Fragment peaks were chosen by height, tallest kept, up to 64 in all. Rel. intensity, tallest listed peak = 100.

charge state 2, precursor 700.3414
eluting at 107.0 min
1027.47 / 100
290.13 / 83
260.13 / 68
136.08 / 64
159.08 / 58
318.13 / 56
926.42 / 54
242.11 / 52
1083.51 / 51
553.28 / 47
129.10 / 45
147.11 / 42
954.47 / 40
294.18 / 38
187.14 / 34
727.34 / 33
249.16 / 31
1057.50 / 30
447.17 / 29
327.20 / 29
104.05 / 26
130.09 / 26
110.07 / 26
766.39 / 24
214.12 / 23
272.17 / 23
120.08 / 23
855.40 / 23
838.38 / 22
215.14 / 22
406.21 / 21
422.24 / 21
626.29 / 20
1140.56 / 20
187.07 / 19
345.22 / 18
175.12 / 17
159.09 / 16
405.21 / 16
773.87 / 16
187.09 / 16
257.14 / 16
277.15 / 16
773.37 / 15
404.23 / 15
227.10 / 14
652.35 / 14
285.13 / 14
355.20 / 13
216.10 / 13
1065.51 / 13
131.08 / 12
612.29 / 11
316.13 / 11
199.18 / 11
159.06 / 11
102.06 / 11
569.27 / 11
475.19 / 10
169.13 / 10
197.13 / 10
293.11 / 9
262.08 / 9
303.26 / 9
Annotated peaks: 147.11: y1, 294.18: y2, 422.24: y3, 553.28: y4, 652.35: y5, 766.39: y6, 926.42: y7, 1027.47: y8, 1140.56: y9, 159.08: b2, 260.13: b3, 129.10: y1-H2O, 130.09: y1-NH3, 277.15: y2-NH3, 404.23: y3-H2O, 405.21: y3-NH3, 612.29: y10-H2O²⁺, 242.11: b3-H2O, 355.20: b4-H2O, 131.08: a2, 187.14: internal TL-CO, 197.13: internal TL-H2O, 214.12: internal NV, 215.14: internal TL, 262.08: internal TC(cam), 475.19: internal TC(cam)NV, 104.05: imm. M, 120.08: imm. F
Candidate peptides:
- TGTLTC(cam)NVMQFK | 99%
Mass error: +3.3 ppm
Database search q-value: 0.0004
Protein match: Phospholipid-transporting ATPase IA (ATP8A1, Q9Y2Q0)
Residues: 411-422
Taxon: Homo sapiens
Precursor neutral mass: 1398.668 Da
Looks chimeric with: MWEVQTGYC(cam)VK, charge 2, m/z 700.82; its peaks: 318.13: b2, 406.21: y3, 447.17: b3, 727.34: y6, 855.40: y7, 954.47: y8, 1083.51: y9

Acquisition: The sample was prepared from Homo sapiens. Digested with trypsin. Fragment spectra were generated by HCD and measured on Q Exactive HF.